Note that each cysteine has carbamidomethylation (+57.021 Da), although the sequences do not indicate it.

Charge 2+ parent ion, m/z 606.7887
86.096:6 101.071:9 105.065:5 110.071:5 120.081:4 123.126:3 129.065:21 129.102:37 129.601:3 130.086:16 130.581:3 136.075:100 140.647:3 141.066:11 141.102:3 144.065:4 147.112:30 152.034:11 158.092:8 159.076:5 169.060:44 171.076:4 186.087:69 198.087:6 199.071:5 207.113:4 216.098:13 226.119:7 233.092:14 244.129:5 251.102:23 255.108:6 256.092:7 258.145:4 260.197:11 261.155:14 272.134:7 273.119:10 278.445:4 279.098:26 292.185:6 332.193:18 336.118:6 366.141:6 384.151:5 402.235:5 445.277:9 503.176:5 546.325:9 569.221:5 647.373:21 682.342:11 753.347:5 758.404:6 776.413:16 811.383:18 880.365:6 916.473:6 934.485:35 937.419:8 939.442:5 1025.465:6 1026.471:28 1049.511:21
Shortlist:
1) YDGTETTIANK [99%]
PTMs: none | Elemental formula: C51H81N13O21 | Error: -3.4 ppm | Explained intensity: 59% | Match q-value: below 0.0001 | Neutral mass: 1211.563 Da
Ion assignments:
| m/z | ion |
|---|---|
| 147.112 | y1+ |
| 261.155 | y2+ |
| 332.193 | y3+ |
| 445.277 | y4+ |
| 546.325 | y5+ |
| 647.373 | y6+ |
| 776.413 | y7+ |
| 934.485 | y9+ |
| 1049.511 | y10+ |
| 279.098 | b2+ |
| 336.118 | b3+ |
| 129.102 | y1-H2O+ |
| 130.086 | y1-NH3+ |
| 244.129 | y2-NH3+ |
| 758.404 | y7-H2O+ |
| 916.473 | y9-H2O+ |
| 251.102 | a2+ |
| 141.066 | int(GT-H2O) |
| 158.092 | int(AN-CO) |
| 159.076 | int(GT) |
| 186.087 | int(AN) |
| 86.096 | L/I immonium |
| 136.075 | Y immonium |

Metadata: Organism of origin: Prevotella intermedia ATCC 25611 = DSM 20706. Recorded for this sample: strain: ATCC 25611; medium: brain-heart infusion and tryptic soy broth with hemin, vitamin K and cysteine; time: 24 h growth. The sample was digested using trypsin. Note that the instrument was Orbitrap Fusion Lumos.